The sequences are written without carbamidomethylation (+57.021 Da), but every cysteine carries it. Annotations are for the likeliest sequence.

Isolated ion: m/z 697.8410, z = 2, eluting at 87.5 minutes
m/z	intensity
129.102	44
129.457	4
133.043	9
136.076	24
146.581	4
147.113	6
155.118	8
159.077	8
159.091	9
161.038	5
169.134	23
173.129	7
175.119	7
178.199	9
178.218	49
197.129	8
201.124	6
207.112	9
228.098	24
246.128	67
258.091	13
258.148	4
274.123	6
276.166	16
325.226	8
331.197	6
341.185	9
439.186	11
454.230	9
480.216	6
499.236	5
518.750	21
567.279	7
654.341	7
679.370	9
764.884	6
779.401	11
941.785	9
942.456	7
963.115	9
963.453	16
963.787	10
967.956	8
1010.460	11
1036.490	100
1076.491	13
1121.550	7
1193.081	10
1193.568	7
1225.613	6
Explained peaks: 175.12 -> y(1), 276.17 -> y(2), 779.40 -> y(7), 1036.49 -> y(9), 518.75 -> y(9)^2, 159.08 -> b(2), 228.10 -> b(3)-18, 341.19 -> b(4)-18, 133.04 -> immonium C(cam)
Best candidate: SASIPCFLAGDTR [90%]
Modifications: only the fixed ones | Chemical formula: C59H95N17O20S | Error: +1.0 ppm | Bond coverage: 5 of 12 | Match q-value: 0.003 | Observed mass: 1393.667 Da

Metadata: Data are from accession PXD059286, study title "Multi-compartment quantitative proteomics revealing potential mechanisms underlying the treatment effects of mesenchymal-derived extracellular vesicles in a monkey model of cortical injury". The sample was obtained from Macaca mulatta. The sample: material: depleted plasma; health: cortical injury of primary motor cortex; time: 14 days after injury (before second infusion). The proteins had been digested by trypsin. Acquired on Orbitrap Fusion Lumos with HCD.